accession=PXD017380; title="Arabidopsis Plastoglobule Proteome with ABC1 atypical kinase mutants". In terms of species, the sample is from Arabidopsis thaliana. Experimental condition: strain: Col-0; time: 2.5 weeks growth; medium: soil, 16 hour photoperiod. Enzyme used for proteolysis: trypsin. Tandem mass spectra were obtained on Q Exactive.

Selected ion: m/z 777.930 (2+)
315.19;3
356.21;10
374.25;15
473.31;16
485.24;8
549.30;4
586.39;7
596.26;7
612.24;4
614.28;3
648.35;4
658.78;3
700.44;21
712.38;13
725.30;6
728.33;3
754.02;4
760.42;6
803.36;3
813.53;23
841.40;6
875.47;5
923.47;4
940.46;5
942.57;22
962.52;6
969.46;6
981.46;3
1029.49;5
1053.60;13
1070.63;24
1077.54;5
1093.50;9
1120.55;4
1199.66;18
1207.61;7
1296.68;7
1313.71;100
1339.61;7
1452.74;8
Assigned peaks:
* 473.31 = y4
* 586.39 = y5 +L
* 700.44 = y6 +N
* 813.53 = y7 +L
* 942.57 = y8 +E
* 1070.63 = y9 +Q
* 1199.66 = y10 +E
* 1313.71 = y11 +N
* 485.24 = b4
* 969.46 = b8
* 1053.60 = y9-NH3
* 1296.68 = y11-NH3
* 648.35 = y11-H2O++
* 712.38 = y12-H2O++
* 596.26 = b5-NH3
* 725.30 = b6-NH3
Best match: LQNEQELNLVQVK (confidence 0.99)
PTMs: none
Formula: C67H115N19O23
Cleavages seen: 8 of 12
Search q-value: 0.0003
Neutral mass: 1553.845 Da